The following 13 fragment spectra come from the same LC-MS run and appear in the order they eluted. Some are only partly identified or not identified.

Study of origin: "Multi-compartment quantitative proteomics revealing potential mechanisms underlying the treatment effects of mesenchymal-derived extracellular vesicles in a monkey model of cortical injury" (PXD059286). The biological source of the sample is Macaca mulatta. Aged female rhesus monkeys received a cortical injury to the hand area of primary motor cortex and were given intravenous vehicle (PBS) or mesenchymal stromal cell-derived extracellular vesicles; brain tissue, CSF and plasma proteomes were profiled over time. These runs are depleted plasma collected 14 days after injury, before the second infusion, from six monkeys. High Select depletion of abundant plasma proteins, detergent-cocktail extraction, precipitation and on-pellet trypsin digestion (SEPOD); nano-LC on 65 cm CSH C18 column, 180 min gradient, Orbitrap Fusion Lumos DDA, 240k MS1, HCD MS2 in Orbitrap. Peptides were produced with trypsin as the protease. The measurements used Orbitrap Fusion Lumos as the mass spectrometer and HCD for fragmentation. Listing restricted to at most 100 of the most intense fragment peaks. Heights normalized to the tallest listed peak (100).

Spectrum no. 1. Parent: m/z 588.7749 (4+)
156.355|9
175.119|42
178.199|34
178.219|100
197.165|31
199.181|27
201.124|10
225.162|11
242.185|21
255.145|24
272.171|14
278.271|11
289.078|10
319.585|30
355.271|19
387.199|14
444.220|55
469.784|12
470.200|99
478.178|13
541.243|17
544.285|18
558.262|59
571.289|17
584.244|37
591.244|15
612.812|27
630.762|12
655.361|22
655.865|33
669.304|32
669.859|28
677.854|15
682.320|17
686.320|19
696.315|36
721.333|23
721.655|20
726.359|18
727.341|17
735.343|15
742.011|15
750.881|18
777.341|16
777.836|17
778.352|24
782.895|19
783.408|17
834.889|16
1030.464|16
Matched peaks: y1 (175.119) | b2-NH3 (225.162) | b2 (242.185) | b3 (355.271) | y3 (387.199) | y4 (444.220) | b8++ (470.200) | y5-NH3 (541.243) | y5 (558.262) | b11-NH3++ (630.762) | y6-NH3 (669.304) | y6 (686.320) | b13++ (777.341) | b13++ 13C (777.836)
Proposed peptide: KLISVDTEHSNIYLQNGPDR with an iron(III) ion in place of three protons (+52.911 Da) (unlocalised), 0.90

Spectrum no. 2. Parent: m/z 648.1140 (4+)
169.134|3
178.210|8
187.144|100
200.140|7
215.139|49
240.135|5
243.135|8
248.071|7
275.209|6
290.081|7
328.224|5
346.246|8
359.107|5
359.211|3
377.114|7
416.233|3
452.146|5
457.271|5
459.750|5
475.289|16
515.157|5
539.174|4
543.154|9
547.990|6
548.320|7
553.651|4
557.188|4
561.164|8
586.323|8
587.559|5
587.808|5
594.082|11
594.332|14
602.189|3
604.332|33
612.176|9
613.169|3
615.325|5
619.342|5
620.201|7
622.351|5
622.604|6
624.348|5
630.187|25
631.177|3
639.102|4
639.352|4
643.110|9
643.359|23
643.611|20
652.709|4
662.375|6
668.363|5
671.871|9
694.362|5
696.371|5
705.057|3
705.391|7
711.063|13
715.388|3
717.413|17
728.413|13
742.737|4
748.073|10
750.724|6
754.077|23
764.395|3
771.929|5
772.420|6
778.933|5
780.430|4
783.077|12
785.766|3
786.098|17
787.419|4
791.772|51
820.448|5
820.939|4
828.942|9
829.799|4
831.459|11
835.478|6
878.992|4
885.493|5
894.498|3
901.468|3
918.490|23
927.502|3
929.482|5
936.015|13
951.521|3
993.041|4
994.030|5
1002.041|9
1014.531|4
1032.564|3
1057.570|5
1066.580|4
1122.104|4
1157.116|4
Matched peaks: none made
Proposed peptide: no confident match

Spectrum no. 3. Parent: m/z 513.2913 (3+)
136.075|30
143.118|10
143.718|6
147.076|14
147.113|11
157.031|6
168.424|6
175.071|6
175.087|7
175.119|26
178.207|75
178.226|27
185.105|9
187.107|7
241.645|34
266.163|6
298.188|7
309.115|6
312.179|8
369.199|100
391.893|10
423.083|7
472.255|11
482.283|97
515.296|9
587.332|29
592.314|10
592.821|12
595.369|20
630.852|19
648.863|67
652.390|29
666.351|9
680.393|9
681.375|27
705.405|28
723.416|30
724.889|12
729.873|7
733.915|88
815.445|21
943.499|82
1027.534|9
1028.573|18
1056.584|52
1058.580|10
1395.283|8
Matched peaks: immonium Y (136.075) | y1 (175.119) | y3++ (185.105) | y4++ (241.645) | y5++ (298.188) | y2 (312.179) | y3 (369.199) | b9++ (472.255) | y4 (482.283) | y5 (595.369) | y11++ (648.863) | y6 (652.390) | y12++ (705.405) | b7 (723.416) | y13++ (733.915) | y7 (815.445) | b9 (943.499) | y9 (1027.534) | b10 (1056.584)
Proposed peptide: AGLLRPDYGLLGHR, 0.75; alternatively other, 0.25

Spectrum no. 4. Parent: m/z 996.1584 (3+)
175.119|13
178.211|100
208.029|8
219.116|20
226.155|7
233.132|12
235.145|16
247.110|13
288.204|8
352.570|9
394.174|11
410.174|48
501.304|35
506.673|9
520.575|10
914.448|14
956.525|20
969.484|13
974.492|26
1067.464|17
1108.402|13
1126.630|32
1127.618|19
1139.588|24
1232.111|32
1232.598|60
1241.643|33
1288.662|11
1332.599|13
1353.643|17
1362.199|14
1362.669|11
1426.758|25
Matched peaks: y1 (175.119) | a2 (219.116) | b2 (247.110) | y2 (288.204) | y7 (956.525) | y9 (1126.630) | y10 (1241.643) | b10 (1332.599) | y12 (1426.758)
Proposed peptide: M[Oxidation]VQQEC[Carbamidomethyl]KHFQN[Deamidated]LGKDGLTYQYLIR, 0.35; alternatively M[Oxidation]VQQEC[Carbamidomethyl]KHFQNLGKDGLTYQYLIR as its M+1 isotope, 0.20; alternatively M[Oxidation]VQQ[Deamidated]EC[Carbamidomethyl]KHFQNLGKDGLTYQYLIR, 0.10; alternatively M[Oxidation]VQQEC[Carbamidomethyl]KHFQ[Deamidated]NLGKDGLTYQYLIR, 0.10; alternatively other, 0.25

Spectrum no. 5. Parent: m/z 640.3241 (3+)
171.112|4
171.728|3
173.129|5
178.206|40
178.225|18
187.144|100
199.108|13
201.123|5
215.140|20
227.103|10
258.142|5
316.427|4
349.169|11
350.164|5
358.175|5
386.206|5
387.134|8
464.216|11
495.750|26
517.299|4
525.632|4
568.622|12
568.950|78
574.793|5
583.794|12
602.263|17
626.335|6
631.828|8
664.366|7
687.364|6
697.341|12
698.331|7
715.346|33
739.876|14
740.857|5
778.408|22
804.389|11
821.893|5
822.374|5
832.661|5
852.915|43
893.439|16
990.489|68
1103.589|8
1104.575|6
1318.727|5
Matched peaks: a2 (187.144) | int(PE-CO) (199.108) | b2 (215.140) | int(PE) (227.103) | y2-H2O (258.142) | y3-H2O (386.206) | int(PEC[Carbamidomethyl]) (387.134) | y8++ (495.750) | y4 (517.299) | y14+++ (568.950) | int(PEC[Carbamidomethyl]SK) (602.263) | y5 (664.366) | int(PEC[Carbamidomethyl]SKL) (715.346) | y12++ (739.876) | y6 (778.408) | y13++ (804.389) | y14++ (852.915) | y7 (893.439) | y8 (990.489) | y9 (1103.589)
Proposed peptide: TLPEC[Carbamidomethyl]SKLPN[Deamidated]NFLQEK, 0.95
Formula: C84H135N21O28S | Calculated mass: 1917.9506 Da

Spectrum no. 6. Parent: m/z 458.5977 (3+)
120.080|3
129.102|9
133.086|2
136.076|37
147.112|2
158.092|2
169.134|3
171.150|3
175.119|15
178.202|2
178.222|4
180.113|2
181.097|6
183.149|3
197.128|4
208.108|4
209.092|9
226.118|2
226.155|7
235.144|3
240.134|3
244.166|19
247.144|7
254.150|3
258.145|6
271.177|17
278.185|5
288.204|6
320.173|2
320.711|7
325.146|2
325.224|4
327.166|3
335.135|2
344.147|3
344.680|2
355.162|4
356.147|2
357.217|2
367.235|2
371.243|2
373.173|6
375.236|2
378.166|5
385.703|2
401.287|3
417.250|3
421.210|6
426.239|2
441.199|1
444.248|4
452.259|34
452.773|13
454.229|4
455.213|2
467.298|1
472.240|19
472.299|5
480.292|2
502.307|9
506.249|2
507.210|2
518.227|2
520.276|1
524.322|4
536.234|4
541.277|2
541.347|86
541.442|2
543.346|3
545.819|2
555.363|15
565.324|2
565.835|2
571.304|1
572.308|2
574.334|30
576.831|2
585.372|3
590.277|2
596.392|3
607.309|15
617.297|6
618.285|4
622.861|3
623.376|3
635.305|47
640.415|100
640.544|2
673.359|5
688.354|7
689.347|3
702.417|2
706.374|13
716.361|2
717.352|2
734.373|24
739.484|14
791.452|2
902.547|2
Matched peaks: immonium Y (136.076) | y1-NH3 (158.092) | int(T[Dehydrated]I-CO) (169.134) | y1 (175.119) | int(T[Dehydrated]I) (197.128) | b2-H2O (240.134) | int(GT[Dehydrated]I) (254.150) | b2 (258.145) | y5++ (271.177) | y2 (288.204) | y6++ (320.711) | int(EDV) (344.147) | b3-H2O (355.162) | b3-NH3 (356.147) | int(GT[Dehydrated]IL) (367.235) | b3 (373.173) | int(DVY) (378.166) | y3 (401.287) | a4 (444.248) | b4-H2O (454.229) | b4-NH3 (455.213) | y4-NH3 (467.298) | b4 (472.240) | int(EDVY) (507.210) | y5-NH3 (524.322) | y5 (541.347) | a5 (607.309) | b5-H2O (617.297) | b5 (635.305) | y6 (640.415) | a6 (706.374) | b6-H2O (716.361) | b6-NH3 (717.352) | b6 (734.373) | y7 (739.484) | y8 (902.547)
Proposed peptide: KEDVYVVGT[Dehydrated]ILR, 0.90
Formula: C63H104N16O18 | Calculated mass: 1372.7715 Da

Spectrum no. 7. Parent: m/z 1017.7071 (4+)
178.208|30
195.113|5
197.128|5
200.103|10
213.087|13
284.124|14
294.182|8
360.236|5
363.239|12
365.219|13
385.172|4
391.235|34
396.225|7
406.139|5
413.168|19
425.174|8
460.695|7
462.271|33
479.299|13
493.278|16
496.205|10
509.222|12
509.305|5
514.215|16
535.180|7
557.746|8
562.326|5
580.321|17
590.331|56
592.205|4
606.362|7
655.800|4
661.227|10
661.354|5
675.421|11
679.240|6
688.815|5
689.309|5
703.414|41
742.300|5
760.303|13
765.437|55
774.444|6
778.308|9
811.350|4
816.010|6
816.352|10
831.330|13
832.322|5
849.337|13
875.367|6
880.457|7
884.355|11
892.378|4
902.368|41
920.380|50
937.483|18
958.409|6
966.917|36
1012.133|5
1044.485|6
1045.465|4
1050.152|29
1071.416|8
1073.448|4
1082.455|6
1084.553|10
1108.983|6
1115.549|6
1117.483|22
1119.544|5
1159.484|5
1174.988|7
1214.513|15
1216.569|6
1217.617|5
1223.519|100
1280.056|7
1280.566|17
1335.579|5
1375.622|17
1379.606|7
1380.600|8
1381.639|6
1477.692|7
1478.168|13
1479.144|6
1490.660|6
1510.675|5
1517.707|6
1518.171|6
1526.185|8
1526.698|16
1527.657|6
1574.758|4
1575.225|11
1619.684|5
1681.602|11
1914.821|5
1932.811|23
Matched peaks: int(PP) (195.113) | int(PV) (197.128) | int(AQ) (200.103) | int(PD) (213.087) | int(PDA) (284.124) | int(PPV) (294.182) | y3 (360.236) | int(PPVA) (365.219) | int(PPPV) (391.235) | int(PVAQ) (396.225) | b4 (406.139) | int(PDAE) (413.168) | int(PPPVA) (462.271) | int(PPVAQ) (493.278) | int(PVAQL) (509.305) | int(PDAET) (514.215) | b5 (535.180) | y5 (580.321) | int(PPPVAQ) (590.331) | b6 (592.205) | int(PPVAQL) (606.362) | b7-H2O (661.227) | b7 (679.240) | b8-H2O (760.303) | y7 (765.437) | b8 (778.308) | y22+++ (816.010) | y22+++ 13C (816.352) | b9-H2O (831.330) | b9 (849.337) | y8 (880.457) | a10 (892.378) | b10-H2O (902.368) | b10 (920.380) | y9 (937.483) | y17-NH3++ (958.409) | y17++ (966.917) | y29+++ (1050.152) | y19-NH3++ (1073.448) | y10 (1084.553) | y20-NH3++ (1108.983) | y20++ (1117.483) | y21++ (1174.988) | y22-H2O++ (1214.513) | y22++ (1223.519) | y23++ (1280.056) | y23++ 13C (1280.566) | y24-NH3++ (1335.579) | y12 (1375.622) | y25++ (1379.606) | b15 (1381.639) | y27++ (1477.692) | y13 (1490.660) | y28-NH3++ (1517.707) | y28++ (1526.185) | y28++ 13C (1526.698) | y14 (1619.684) | y17-H2O (1914.821) | y17 (1932.811)
Proposed peptide: C[Carbamidomethyl]SGTEGSVAAPPPVAQLPDAETPSEEDC[Carbamidomethyl]MFGN[Deamidated]GKGYRGK, 0.98
Formula: C170H263N47O63S3 | Calculated mass: 4066.7983 Da

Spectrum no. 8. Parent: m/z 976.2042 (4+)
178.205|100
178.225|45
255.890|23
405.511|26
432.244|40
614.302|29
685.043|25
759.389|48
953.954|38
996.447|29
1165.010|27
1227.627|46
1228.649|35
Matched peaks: y4 (432.244) | y11++ (614.302) | y7 (759.389) | y11 (1227.627)
Proposed peptide: VSNDKVKWEYC[Carbamidomethyl]DVSAC[Carbamidomethyl]AAQDIAYPEEIPTEPSTK as its M+1 isotope, 0.60; alternatively other, 0.40

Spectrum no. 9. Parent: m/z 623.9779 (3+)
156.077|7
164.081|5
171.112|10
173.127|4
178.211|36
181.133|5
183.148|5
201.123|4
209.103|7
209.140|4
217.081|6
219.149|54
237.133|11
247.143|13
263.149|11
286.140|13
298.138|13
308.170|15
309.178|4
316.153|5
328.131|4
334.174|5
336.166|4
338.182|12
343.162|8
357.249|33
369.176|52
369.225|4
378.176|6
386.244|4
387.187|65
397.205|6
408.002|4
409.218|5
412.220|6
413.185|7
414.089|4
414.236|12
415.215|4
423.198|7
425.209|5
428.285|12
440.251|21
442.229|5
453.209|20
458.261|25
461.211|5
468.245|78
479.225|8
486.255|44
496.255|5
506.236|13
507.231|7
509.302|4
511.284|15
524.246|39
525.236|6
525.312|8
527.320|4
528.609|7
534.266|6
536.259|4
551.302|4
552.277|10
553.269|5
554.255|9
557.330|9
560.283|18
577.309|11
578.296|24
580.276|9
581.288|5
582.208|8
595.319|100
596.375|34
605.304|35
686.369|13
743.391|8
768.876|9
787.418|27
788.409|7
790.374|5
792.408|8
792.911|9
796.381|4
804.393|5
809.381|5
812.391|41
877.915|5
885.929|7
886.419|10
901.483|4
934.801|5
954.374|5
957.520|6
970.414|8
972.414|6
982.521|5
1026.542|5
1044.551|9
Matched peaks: a2 (219.149) | b2 (247.143) | b3 (334.174) | y3 (357.249) | y4 (428.285) | y5 (557.330) | y6 (686.369) | y15++ (768.876) | y7 (787.418) | y16++ (812.391) | y17++ (885.929) | y9 (957.520) | b10 (970.414) | y10-H2O (1026.542) | y10 (1044.551)
Proposed peptide: VFSNGADLSGITEEAPLK + a sodium ion in place of a proton (+21.982 Da) (site open), 0.90

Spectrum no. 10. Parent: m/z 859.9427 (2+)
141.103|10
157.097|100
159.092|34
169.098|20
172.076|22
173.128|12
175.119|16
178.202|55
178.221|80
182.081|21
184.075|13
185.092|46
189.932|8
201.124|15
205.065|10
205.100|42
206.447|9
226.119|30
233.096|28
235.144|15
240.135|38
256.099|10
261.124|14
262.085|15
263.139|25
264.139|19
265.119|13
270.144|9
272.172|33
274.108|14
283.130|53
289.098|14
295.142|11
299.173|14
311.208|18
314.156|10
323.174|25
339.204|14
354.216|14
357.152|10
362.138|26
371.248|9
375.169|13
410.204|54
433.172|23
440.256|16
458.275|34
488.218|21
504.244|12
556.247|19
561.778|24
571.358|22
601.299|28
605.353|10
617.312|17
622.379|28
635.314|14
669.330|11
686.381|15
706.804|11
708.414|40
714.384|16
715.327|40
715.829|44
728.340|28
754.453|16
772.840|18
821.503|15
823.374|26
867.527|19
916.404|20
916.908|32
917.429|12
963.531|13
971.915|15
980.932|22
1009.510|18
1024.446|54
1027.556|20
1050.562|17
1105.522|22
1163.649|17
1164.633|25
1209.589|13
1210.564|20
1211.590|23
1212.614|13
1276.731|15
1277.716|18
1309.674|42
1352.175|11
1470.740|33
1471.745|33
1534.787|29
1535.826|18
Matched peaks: a2 (157.097) | y1 (182.081) | b2 (185.092) | int(GCT) (262.085) | b3-H2O (264.139) | y2-H2O (265.119) | y2 (283.130) | int(PPQ) (323.174) | int(PQK) (354.216) | int(LGCT) (375.169) | b4 (410.204) | y5 (556.247) | b6-H2O (617.312) | b6 (635.314) | y6 (669.330) | b9 (963.531) | b10 (1050.562) | b11 (1163.649) | y11 (1212.614) | b12 (1276.731) | y12 (1309.674) | y14 (1534.787)
Proposed peptide: SPPQPQKVTSLLGCTY, 0.99
Formula: C76H123N19O24S | Calculated mass: 1717.8709 Da

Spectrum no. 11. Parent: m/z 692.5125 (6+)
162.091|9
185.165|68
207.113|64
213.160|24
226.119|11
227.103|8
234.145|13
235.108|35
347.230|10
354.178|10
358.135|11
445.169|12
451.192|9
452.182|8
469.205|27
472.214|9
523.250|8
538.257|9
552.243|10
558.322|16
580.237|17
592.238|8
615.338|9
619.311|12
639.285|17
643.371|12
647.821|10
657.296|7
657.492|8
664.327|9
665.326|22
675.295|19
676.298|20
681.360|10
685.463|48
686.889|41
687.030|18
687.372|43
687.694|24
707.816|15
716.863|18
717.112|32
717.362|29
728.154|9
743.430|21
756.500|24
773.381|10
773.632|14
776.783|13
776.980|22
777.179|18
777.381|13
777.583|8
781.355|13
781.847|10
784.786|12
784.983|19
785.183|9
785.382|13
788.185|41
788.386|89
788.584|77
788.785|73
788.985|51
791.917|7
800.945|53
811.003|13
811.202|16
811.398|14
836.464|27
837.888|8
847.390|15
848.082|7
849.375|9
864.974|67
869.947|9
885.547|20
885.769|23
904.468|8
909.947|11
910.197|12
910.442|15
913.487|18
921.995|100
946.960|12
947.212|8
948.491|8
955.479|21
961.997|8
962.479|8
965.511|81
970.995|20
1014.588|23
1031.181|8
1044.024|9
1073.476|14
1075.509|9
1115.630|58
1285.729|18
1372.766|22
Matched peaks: a2 (185.165) | b2 (213.160) | y12+++ (472.214) | y9++ (538.257) | y11++ (639.285) | y12++ (707.816) | b20+++ (717.362) | y13++ (781.355) | y14++ (837.888) | y25+++ (955.479) | y18++ (1044.024) | y9 (1075.509)
Proposed peptide: VLGPFC[Carbamidomethyl]GEKAPEPINTQSHSVLILFHSDNSGENRGWR as its M+1 isotope, 0.90
Formula: C182H278N54O56S | Calculated mass: 4148.0286 Da

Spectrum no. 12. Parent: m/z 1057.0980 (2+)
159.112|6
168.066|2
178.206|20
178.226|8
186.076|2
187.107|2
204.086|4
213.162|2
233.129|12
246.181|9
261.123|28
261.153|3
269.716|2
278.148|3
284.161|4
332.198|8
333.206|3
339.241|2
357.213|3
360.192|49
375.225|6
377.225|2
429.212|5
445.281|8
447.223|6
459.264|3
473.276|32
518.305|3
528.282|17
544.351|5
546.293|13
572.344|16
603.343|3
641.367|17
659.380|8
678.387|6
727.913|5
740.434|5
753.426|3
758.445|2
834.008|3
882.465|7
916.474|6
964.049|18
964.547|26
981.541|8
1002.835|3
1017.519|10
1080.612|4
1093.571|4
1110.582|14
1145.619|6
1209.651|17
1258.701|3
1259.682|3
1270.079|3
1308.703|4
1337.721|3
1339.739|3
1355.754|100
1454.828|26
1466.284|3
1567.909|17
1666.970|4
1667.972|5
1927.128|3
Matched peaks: a2 (159.112) | b2 (187.107) | int(VI) (213.162) | int(PY-CO) (233.129) | y2 (246.181) | int(PY) (261.123) | b3 (284.161) | int(PLK) (339.241) | y3-H2O (357.213) | int(VPY) (360.192) | y3 (375.225) | b4-H2O (429.212) | b4 (447.223) | int(PYVI) (473.276) | b5-H2O (528.282) | b5 (546.293) | int(PYVIV) (572.344) | y5 (603.343) | b6-H2O (641.367) | b6 (659.380) | y12++ (678.387) | y13++ (727.913) | b7-H2O (740.434) | b7 (758.445) | y8 (916.474) | y17++ (964.049) | y17++ 13C (964.547) | y9 (1017.519) | y10 (1145.619) | y11 (1258.701) | y12 (1355.754) | y13 (1454.828) | y14 (1567.909) | y15 (1666.970) | y15 13C (1667.972)
Proposed peptide: SVPYVIVPLKTGQQEVEVK, 0.99
Formula: C97H161N23O29 | Calculated mass: 2112.1831 Da | Termini: one end was not made by the enzyme

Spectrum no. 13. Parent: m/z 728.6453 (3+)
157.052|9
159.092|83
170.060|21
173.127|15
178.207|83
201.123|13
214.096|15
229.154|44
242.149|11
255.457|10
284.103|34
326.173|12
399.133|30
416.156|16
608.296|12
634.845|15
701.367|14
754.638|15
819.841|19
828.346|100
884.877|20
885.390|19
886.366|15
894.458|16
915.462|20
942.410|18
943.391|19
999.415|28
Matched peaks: immonium W (159.092) | y2 (229.154) | b2-NH3 (284.103) | int(DIP) (326.173) | b3-NH3 (399.133) | b3 (416.156) | y14++ (828.346) | y15++ (884.877) | y16++ (942.410) | y17++ (999.415)
Proposed peptide: WNDIPC[Carbamidomethyl]SSSHLALC[Carbamidomethyl]EFPI and a calcium ion in place of two protons (+37.947 Da), position not fixed by the fragments, 0.40; alternatively other, 0.60